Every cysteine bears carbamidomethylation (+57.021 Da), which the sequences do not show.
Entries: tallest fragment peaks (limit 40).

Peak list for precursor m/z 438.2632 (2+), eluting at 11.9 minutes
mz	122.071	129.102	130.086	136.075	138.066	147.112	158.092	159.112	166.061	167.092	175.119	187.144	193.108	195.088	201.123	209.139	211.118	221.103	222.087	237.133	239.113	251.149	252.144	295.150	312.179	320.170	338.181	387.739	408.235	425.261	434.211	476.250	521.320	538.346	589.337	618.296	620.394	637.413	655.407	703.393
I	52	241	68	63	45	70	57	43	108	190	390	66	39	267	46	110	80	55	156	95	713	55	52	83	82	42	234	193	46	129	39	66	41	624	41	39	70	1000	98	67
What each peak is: 175.119 -> y1 +R | 312.179 -> y2 +H | 425.261 -> y3 +L | 538.346 -> y4 +L | 637.413 -> y5 +V | 387.739 -> y6^2+ +H | 239.113 -> b2 +TH | 338.181 -> b3 +V | 158.092 -> y1-NH3 | 295.150 -> y2-NH3 | 408.235 -> y3-NH3 | 521.320 -> y4-NH3 | 221.103 -> b2-H2O | 320.170 -> b3-H2O | 211.118 -> a2 | 209.139 -> internal HV-CO | 237.133 -> internal HV | 251.149 -> internal LH
Sequence: THVLLHR - 99%
PTMs: none; Mass error: -2.1 ppm; Matched intensity: 68%; Cleavages seen: 6 of 6; From protein: AP-3 complex subunit beta-1 (AP3B1, O00203); Residues: 870-876; Species: Homo sapiens; Observed mass: 874.512 Da; Residues the ladder does not order: none

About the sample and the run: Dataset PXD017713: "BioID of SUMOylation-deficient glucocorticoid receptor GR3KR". Origin (species): Homo sapiens. Sample conditions: strain: Flp-In 293 T-REx; material: cells; genotype: BirA*-GR3KR SUMOylation-deficient glucocorticoid receptor (K277,293,703R), tetracycline-inducible; treatment: dexamethasone; time: 6 h; extract: Strep-Tactin biotin pull-down. The digesting enzyme was trypsin. Setup: LTQ Orbitrap Elite, HCD.